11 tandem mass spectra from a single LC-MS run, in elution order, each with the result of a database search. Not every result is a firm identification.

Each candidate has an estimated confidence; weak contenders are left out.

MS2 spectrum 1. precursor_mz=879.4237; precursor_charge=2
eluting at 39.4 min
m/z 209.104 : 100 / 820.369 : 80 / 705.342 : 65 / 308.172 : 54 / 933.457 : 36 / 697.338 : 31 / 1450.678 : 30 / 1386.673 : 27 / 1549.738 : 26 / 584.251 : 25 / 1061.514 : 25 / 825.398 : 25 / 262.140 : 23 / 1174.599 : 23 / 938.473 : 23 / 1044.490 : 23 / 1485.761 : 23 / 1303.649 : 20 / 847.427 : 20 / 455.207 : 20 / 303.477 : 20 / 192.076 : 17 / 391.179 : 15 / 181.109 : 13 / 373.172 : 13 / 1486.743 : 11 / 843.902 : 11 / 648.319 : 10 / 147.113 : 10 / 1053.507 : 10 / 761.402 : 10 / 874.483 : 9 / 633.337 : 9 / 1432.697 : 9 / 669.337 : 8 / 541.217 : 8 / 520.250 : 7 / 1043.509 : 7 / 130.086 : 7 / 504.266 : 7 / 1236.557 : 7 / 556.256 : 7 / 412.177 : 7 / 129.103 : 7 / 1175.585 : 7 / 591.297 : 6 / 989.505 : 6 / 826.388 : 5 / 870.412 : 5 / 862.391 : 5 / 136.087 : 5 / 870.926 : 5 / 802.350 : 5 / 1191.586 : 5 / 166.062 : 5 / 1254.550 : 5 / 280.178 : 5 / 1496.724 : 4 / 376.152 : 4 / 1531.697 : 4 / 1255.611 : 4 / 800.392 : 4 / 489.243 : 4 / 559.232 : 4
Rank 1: AHVM[Oxidation]EIQLN[Deamidated]GGSIEDK, near certain, 99%
Bond coverage: 15 of 15
Fragment ions:
b2: 209.104
y8: 820.369
y7: 705.342
b3: 308.172
y9: 933.457
b6: 697.338
y13: 1450.678
y13-CH4SO: 1386.673
y14: 1549.738
b5: 584.251
y10: 1061.514
b7: 825.398
y2: 262.140
y11: 1174.599
b8: 938.473
y10-NH3: 1044.490
y12: 1303.649
parent-CH4SO++: 847.427
b4: 455.207
y3: 391.179
a2: 181.109
y3-H2O: 373.172
y15++: 843.902
y6: 648.319
y1: 147.113
b9: 1053.507
b8-CH4SO: 874.483
b6-CH4SO: 633.337
a6: 669.337
b5-CH4SO: 520.250
y10-H2O: 1043.509
y1-NH3: 130.086
y4: 504.266
b12-H2O: 1236.557
a5: 556.256
y1-H2O: 129.103
y5: 591.297
b9-CH4SO: 989.505
parent-H2O++: 870.412
y8-H2O: 802.350
a3: 280.178
b14: 1496.724
int. VM[Oxidation]E: 376.152

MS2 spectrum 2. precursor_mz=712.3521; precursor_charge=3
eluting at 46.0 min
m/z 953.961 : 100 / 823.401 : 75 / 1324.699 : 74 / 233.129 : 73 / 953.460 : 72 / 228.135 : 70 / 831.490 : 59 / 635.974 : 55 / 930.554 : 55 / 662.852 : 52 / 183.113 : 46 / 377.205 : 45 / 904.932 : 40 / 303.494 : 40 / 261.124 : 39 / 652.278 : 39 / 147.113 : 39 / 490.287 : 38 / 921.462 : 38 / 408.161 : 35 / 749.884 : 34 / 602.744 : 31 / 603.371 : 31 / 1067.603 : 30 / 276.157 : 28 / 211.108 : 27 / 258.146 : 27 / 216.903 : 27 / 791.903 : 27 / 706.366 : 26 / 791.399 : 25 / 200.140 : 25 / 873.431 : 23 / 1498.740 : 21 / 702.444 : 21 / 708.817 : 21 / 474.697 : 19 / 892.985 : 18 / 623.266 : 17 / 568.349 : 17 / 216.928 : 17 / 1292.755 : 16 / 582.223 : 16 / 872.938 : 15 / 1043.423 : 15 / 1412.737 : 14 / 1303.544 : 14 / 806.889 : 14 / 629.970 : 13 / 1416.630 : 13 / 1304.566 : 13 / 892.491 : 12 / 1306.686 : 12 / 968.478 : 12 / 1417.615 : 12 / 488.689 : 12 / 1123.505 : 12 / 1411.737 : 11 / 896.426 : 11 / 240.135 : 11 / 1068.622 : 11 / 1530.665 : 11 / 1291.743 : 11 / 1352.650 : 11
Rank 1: INPYM[+15.9949]SSPC[+58.0055]HVEVILTEK picked at isotope +1, very likely, 85% / other, long shot, 15%
Fragment ions:
y16++: 953.961
b2: 228.135
y7: 831.490
y8: 930.554
y3: 377.205
b11++: 652.278
y1: 147.113
y4: 490.287
int. PYM[+15.9949]: 408.161
b10++: 602.744
y5: 603.371
y9: 1067.603
y2: 276.157
b2-NH3: 211.108
y2-H2O: 258.146
a2: 200.140
y6: 702.444
int. PYM[+15.9949]SS: 582.223
y12: 1412.737
b11: 1303.544
y15-H2O++: 896.426

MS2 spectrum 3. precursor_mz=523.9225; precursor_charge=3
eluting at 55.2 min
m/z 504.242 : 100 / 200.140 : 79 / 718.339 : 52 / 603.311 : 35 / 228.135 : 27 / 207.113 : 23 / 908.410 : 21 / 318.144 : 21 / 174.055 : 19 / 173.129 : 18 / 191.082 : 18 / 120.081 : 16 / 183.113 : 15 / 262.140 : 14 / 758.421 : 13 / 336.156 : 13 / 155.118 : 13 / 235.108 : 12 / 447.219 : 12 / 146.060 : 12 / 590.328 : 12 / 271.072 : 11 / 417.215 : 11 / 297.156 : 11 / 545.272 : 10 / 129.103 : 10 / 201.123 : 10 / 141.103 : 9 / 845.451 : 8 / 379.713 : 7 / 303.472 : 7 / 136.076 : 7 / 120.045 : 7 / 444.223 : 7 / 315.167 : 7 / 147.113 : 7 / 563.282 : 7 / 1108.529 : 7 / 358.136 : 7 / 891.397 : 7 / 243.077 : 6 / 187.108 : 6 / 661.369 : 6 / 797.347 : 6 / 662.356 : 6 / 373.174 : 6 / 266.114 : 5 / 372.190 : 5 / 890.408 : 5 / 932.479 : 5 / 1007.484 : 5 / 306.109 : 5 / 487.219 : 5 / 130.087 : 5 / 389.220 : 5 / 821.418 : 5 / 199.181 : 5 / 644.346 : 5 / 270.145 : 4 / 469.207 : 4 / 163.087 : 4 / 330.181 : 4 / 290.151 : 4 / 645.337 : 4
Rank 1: NISFTVW[Trp->Kynurenin]DVGGQDK, very likely, 90%
Bond coverage: 11 of 13
Fragment ions:
y5: 504.242
a2: 200.140
y7: 718.339
y6: 603.311
b2: 228.135
int. SF-CO: 207.113
y8: 908.410
int. SFT-H2O: 318.144
int. IS-CO: 173.129
Imm-F: 120.081
int. IS-H2O: 183.113
y2: 262.140
int. SFT: 336.156
int. SF: 235.108
y4: 447.219
b3-H2O: 297.156
b5-H2O: 545.272
y1-H2O: 129.103
int. IS: 201.123
b4-H2O: 444.223
b3: 315.167
y1: 147.113
b5: 563.282
y10: 1108.529
int. GGQD: 358.136
b6: 662.356
y3-NH3: 373.174
y3-H2O: 372.190
y8-H2O: 890.408
y9: 1007.484
int. W[Trp->Kynurenin]D: 306.109
y5-NH3: 487.219
y1-NH3: 130.087
b6-H2O: 644.346
int. VW[Trp->Kynurenin]: 290.151

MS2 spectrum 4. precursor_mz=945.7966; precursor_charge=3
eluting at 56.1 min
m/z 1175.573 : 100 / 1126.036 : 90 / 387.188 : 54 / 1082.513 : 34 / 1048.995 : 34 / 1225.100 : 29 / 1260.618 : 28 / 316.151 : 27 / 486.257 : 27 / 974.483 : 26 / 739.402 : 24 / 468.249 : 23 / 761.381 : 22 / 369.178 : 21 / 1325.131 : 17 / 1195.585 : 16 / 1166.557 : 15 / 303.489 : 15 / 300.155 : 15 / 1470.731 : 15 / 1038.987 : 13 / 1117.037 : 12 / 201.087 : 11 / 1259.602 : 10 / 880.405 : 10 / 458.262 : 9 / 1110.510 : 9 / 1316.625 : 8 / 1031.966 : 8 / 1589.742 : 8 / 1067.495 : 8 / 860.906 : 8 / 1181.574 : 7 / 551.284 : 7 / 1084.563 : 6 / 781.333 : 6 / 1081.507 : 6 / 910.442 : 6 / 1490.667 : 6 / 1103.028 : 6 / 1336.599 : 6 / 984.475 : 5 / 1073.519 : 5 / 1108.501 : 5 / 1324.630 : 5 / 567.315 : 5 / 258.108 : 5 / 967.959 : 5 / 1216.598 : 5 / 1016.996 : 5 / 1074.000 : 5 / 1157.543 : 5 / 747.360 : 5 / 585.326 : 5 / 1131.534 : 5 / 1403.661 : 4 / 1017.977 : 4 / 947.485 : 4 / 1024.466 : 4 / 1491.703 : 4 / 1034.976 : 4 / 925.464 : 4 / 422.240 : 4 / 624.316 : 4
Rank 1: SVEAVVSSEGAVIDRPEGYEPPVQEAV with a sodium ion in place of a proton (+21.982 Da); the site is not settled, very likely, 90%
Fragment ions:
y22++: 1175.573
y21++: 1126.036
b4: 387.188
y20++: 1082.513
b20++: 1048.995
y23++: 1225.100
y24++: 1260.618
b3: 316.151
b5: 486.257
y18++: 974.483
y7: 739.402
b5-H2O: 468.249
b4-H2O: 369.178
y25++: 1325.131
b23++: 1195.585
y22-H2O++: 1166.557
y3-H2O: 300.155
y19++: 1038.987
y21-H2O++: 1117.037
int. EA: 201.087
b24++: 1259.602
a5: 458.262
y10: 1110.510
y25-NH3++: 1316.625
y14-H2O: 1589.742
y15++: 860.906
int. PPVQE: 551.284
y16++: 910.442
y12: 1336.599
y20-H2O++: 1073.519
b6-H2O: 567.315
int. QE: 258.108
y23-NH3++: 1216.598
y20-NH3++: 1074.000
b6: 585.326
int. PPVQ: 422.240

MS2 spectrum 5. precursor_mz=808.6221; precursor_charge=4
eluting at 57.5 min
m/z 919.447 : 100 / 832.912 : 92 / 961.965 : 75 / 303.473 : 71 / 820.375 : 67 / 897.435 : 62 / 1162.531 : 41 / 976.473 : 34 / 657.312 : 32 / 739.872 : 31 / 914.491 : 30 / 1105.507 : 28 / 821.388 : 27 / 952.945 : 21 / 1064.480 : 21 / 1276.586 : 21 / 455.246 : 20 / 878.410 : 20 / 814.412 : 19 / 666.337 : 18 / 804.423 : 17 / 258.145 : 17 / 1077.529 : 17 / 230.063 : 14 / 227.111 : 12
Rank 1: AFVHW[Oxidation]YVGEGM[Oxidation]EEGEFSEAREDLAALEK, toss-up, 40% / other, toss-up, 60%
Fragment ions:
b7: 919.447
y15++: 832.912
y17++: 961.965
b6: 820.375
y16++: 897.435
b10: 1162.531
b8: 976.473
b5: 657.312
y13++: 739.872
b9: 1105.507
y17-H2O++: 952.945
b4: 455.246
y12++: 666.337
y2-H2O: 258.145

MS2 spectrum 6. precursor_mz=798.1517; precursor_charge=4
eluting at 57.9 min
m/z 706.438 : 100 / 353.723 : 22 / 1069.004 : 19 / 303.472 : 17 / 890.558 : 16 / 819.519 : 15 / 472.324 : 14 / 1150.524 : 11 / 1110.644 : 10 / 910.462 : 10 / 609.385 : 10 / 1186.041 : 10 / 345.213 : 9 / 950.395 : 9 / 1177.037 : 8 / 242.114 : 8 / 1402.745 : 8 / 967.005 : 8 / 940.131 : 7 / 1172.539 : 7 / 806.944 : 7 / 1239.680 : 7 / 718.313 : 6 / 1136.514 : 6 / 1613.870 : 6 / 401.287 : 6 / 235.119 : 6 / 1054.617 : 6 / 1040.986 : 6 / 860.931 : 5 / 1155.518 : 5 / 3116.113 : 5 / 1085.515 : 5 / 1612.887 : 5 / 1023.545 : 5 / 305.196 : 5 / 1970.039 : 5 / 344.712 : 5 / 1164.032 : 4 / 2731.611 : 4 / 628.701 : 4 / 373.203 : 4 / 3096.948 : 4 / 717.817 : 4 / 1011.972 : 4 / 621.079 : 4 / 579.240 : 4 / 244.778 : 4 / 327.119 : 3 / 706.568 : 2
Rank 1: TTGIVLDSGDGVSHTVPIYEGYALPHAILR with a calcium ion in place of two protons (+37.947 Da) (unlocalised), toss-up, 40% / other, toss-up, 60%
Fragment ions:
y6: 706.438
y6++: 353.723
b21++: 1069.004
y8: 890.558
y7: 819.519
y4: 472.324
b22++: 1150.524
y10: 1110.644
y5: 609.385
b23++: 1186.041
y6-NH3++: 345.213
b23-H2O++: 1177.037
b3-H2O: 242.114
y12: 1402.745
y14++: 806.944
y11: 1239.680
y3: 401.287
int. PH: 235.119
y14: 1612.887
y5++: 305.196
b4: 373.203

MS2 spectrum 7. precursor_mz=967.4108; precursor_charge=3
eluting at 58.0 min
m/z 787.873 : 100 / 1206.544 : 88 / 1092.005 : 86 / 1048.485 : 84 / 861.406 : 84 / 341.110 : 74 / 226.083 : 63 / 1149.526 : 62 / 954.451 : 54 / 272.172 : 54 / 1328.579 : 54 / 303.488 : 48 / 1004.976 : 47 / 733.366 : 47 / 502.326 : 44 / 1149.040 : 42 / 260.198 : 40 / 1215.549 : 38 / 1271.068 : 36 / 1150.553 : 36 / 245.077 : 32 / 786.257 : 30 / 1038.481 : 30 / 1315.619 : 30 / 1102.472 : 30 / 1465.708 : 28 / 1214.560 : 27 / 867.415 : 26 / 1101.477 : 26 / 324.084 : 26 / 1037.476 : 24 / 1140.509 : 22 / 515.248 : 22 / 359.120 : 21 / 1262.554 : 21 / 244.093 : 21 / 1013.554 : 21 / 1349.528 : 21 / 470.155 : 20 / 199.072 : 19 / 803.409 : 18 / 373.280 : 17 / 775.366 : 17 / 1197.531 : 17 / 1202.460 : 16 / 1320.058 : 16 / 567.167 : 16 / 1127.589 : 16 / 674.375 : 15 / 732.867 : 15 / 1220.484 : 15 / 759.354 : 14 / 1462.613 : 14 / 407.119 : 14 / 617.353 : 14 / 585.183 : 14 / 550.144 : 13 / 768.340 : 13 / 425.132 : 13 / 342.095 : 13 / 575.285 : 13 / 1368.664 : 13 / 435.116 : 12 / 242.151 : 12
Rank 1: ENDEDNSSTWFGSDRDYTYDELLK picked at isotope +1, near certain, 99%
Bond coverage: 15 of 23
Fragment ions:
y13++: 787.873
y20++: 1206.544
y18++: 1092.005
y17++: 1048.485
y14++: 861.406
b3-H2O: 341.110
b2-H2O: 226.083
y15++: 954.451
y22++: 1328.579
y16++: 1004.976
y4: 502.326
y19++: 1149.040
y2: 260.198
y21++: 1271.068
int. DE: 245.077
b7-H2O: 786.257
y19-NH3++: 1140.509
b3: 359.120
y21-NH3++: 1262.554
b2: 244.093
b4-H2O: 470.155
y3: 373.280
y20-H2O++: 1197.531
y22-NH3++: 1320.058
y12++: 759.354
y5: 617.353
b5-H2O: 585.183
b3-NH3: 342.095

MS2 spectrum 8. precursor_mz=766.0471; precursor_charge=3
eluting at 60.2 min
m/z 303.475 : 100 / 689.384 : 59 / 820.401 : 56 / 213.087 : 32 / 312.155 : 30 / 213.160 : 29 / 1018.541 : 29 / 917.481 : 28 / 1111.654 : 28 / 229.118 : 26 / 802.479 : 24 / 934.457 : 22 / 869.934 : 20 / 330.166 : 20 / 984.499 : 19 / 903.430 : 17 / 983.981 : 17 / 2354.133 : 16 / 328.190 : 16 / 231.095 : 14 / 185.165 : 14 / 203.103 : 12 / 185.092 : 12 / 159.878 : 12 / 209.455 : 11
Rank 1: unknown

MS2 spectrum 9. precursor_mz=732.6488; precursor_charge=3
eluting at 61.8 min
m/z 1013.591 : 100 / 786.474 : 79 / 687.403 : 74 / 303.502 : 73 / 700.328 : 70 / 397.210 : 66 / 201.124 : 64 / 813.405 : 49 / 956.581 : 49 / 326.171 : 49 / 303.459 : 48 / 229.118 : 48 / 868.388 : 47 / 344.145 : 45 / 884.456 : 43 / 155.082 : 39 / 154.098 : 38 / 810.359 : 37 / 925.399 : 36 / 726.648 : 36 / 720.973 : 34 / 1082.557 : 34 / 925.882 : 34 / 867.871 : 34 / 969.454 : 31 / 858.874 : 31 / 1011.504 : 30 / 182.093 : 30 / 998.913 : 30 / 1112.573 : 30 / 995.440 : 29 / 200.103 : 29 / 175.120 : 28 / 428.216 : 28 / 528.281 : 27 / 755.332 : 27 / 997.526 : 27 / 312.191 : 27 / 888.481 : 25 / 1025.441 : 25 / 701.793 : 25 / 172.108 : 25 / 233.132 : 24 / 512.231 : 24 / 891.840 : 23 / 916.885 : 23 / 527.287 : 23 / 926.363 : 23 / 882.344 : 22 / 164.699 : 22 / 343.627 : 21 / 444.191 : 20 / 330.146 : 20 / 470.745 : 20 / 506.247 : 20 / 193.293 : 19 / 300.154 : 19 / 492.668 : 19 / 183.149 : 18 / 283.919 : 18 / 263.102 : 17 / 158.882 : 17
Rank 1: QAFDDAIAELDTLNEDSYK with a calcium ion in place of two protons (+37.947 Da) (unlocalised), very likely, 90%
Fragment ions:
y3: 397.210
y7: 868.388
y14++: 810.359
y16++: 925.399
parent-H2O+++: 726.648
y15++: 867.871
y8: 969.454
y15-H2O++: 858.874
b2-H2O: 182.093
y17++: 998.913
b2: 200.103
y6: 755.332
y18-H2O++: 1025.441
a2: 172.108
y4: 512.231
y16-NH3++: 916.885
b4-H2O: 444.191
b3-NH3: 330.146
int. DAI: 300.154

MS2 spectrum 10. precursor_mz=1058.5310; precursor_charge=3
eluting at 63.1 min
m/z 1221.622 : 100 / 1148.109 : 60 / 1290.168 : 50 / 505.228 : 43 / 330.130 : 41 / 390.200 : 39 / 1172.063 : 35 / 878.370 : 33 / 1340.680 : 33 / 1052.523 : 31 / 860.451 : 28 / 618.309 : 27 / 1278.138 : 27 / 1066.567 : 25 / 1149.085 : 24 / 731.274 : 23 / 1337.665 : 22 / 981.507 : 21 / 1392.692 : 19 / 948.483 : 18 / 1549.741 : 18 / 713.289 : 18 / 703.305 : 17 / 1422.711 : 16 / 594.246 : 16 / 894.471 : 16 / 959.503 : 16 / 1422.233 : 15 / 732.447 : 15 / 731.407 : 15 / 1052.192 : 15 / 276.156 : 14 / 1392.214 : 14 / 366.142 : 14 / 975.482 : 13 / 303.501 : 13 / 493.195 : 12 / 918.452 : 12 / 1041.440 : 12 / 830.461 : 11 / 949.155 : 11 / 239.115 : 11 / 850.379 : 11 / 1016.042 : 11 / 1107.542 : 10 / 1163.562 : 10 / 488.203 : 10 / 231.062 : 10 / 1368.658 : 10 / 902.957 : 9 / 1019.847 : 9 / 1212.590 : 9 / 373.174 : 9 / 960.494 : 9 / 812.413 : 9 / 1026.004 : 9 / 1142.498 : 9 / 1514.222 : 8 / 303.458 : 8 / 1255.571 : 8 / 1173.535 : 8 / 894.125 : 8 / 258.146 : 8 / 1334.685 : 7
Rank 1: DDVYTHFYTLIVRPDNTYEVLIDNEK picked at isotope +1, very likely, 90%
Bond coverage: 22 of 25
Fragment ions:
y20++: 1221.622
y19++: 1148.109
y21++: 1290.168
y4: 505.228
b3: 330.130
y3: 390.200
b19++: 1172.063
b7: 878.370
y22++: 1340.680
parent-NH3+++: 1052.523
y5: 618.309
b21++: 1278.138
y18++: 1066.567
y11: 1337.665
y24+++: 981.507
y23+++: 948.483
y13: 1549.741
b6-H2O: 713.289
b5: 594.246
y8: 959.503
y23++: 1422.233
y6: 731.407
parent-H2O+++: 1052.192
y2: 276.156
b23++: 1392.214
b16++: 975.482
b4: 493.195
b15++: 918.452
b8: 1041.440
y7: 830.461
int. TH: 239.115
a7: 850.379
y17++: 1016.042
b18++: 1107.542
b19-NH3++: 1163.562
y4-NH3: 488.203
b2: 231.062
b11: 1368.658
y15++: 902.957
y25+++: 1019.847
b20-H2O++: 1212.590
y3-NH3: 373.174
b13++: 812.413
b17++: 1026.004
b9: 1142.498
b10: 1255.571
y2-H2O: 258.146
b22++: 1334.685

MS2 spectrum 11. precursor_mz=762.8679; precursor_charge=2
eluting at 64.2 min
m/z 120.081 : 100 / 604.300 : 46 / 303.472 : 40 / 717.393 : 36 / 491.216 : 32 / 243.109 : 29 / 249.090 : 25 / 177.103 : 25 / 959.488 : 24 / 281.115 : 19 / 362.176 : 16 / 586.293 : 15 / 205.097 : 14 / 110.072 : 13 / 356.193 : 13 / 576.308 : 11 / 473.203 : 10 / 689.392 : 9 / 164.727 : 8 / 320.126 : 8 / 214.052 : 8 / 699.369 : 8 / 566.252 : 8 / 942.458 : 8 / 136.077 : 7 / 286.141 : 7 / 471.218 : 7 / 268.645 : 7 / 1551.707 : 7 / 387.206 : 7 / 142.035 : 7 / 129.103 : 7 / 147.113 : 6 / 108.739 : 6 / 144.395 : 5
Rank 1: TM[Oxidation]LELLNQLDGFD, toss-up, 50% / TM[Oxidation]LELINQLDGFD, toss-up, 50%
The I/L forms fit the peaks equally well.
Fragment ions under the best match:
Imm-F: 120.081
b5: 604.300
b6: 717.393
b4: 491.216
int. NQ: 243.109
b2: 249.090
int. GF-CO: 177.103
b8: 959.488
y2: 281.115
b3: 362.176
b5-H2O: 586.293
int. GF: 205.097
int. LNQ: 356.193
a5: 576.308
b4-H2O: 473.203
a6: 689.392
y3-H2O: 320.126
b6-H2O: 699.369
y5: 566.252
b8-NH3: 942.458
int. LDG: 286.141
int. NQLD: 471.218

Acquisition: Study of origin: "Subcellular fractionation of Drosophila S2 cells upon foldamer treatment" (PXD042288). The sample analysed here came from Drosophila melanogaster. The sample: material: cultured cells; medium: Schneider's Drosophila medium; time: 48 h. The peptides result from digestion with trypsin. Which instrument and fragmentation? Q Exactive HF and HCD.